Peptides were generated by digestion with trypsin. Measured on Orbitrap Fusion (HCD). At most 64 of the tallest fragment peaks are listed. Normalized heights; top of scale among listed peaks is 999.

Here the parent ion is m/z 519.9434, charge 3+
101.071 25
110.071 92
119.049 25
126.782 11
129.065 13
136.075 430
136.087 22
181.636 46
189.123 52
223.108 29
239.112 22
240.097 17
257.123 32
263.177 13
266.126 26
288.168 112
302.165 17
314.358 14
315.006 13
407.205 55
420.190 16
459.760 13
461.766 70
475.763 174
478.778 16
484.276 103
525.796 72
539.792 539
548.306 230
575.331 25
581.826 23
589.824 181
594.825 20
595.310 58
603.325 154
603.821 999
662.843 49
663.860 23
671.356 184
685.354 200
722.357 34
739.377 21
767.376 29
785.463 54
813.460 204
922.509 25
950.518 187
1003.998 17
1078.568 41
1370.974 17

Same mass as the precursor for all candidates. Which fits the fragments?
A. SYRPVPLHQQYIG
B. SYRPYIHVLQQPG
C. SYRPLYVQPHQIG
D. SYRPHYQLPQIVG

Answer: A

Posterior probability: 99%
Interpreted peaks:
imm(Q): 101.07
imm(H): 110.07
imm(Y): 136.08
y2: 189.12
a2: 223.11
internal QQ: 257.12
internal HQ: 266.13
b5(2+): 302.17
b3: 407.21
internal QQY: 420.19
b8(2+): 475.76
b9(2+): 539.79
a5: 575.33
b10-17(2+): 595.31
b5: 603.33
b10(2+): 603.82
b11(2+): 685.35
a7: 785.46
b7: 813.46
b8: 950.52
b9: 1078.57